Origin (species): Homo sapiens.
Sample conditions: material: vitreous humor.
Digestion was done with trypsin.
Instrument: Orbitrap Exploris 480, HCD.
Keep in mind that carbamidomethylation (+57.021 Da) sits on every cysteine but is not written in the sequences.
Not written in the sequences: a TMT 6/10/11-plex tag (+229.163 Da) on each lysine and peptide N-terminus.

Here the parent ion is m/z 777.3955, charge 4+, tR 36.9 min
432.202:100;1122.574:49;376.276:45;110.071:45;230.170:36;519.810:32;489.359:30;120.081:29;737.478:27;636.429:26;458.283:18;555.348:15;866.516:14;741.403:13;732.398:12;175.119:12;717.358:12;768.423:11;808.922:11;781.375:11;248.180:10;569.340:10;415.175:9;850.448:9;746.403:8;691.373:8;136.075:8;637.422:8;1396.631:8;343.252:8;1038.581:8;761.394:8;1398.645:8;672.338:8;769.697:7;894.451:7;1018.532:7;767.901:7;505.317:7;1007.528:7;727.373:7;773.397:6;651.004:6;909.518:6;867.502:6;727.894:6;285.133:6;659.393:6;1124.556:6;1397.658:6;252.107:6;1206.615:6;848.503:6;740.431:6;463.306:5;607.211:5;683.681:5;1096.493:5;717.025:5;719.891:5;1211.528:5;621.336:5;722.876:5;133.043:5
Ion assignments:
  376.276 y1
  110.071 immonium H
  230.170 intact tag
  519.810 b7^2
  489.359 y2
  120.081 immonium F
  737.478 y4
  636.429 y3
  866.516 y5
  808.922 b12^2
  569.340 b8^2
  343.252 b1
  761.394 p-CH4SO^4
  672.338 y9^2
  773.397 b11^2
  1206.615 y8
  848.503 y5-H2O
  722.876 b10^2
  133.043 immonium C(cam)
Sequence: LVRPEVDVM(+15.99)CTAFHDNE(-18.01)ETFLK (prob. 45%); LVRPEVDVM(+15.99)CTAFHD(-18.01)NEETFLK (prob. 40%); something else (prob. 15%)
Organism: Homo sapiens